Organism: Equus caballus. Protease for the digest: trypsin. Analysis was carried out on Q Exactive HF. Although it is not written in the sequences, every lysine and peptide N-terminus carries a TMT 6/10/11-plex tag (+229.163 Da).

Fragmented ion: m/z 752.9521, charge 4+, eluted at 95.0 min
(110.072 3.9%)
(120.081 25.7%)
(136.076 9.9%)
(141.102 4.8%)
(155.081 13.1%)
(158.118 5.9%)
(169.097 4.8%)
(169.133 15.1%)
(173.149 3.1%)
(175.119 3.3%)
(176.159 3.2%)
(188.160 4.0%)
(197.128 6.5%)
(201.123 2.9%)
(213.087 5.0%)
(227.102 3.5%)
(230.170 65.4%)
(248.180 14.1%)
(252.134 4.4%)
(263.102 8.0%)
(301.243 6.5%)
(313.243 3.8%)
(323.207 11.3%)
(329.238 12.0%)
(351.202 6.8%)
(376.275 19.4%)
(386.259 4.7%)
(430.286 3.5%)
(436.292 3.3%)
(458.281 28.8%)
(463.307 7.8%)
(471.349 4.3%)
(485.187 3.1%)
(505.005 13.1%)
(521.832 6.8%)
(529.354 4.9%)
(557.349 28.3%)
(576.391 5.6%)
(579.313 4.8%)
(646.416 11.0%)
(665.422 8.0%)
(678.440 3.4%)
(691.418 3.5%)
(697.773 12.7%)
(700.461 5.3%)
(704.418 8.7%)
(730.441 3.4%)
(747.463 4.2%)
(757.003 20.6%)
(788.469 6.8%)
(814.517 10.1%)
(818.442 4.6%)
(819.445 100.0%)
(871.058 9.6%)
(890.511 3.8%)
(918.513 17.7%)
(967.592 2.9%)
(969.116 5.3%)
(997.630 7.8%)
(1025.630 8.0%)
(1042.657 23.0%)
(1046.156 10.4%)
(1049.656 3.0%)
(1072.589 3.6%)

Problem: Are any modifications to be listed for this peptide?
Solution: No, nothing to report.

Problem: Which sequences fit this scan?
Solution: VEVFDVPGPVLDLKPVVTNRK, probability 0.99

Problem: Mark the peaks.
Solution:
immonium F: 120.081
int(PG): 155.081
int(VP-CO): 169.133
int(VP): 197.128
int(VT): 201.123
tag ion: 230.170
int(PGP): 252.134
int(FD): 263.102
a1: 301.243
b1: 329.238
int(VPGP): 351.202
y1: 376.275
a2: 430.286
b2: 458.281
int(LK): 471.349
y9 3+: 505.005
y7 2+: 521.832
a3: 529.354
b3: 557.349
int(PGPVLD): 579.313
y3: 646.416
y14 3+: 665.422
y15 3+: 697.773
y8 2+: 700.461
b4: 704.418
y4-NH3: 730.441
y4: 747.463
y9 2+: 757.003
y10 2+: 814.517
b5: 819.445
y11 2+: 871.058
b6: 918.513
y13 2+: 969.116
y14 2+: 997.630
y7-NH3: 1025.630
y7: 1042.657
y15 2+: 1046.156
b8: 1072.589

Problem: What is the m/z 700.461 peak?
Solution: At m/z 700.461: y8 2+, corresponding to the last 8 residues (KPVVTNRK), charge 2+.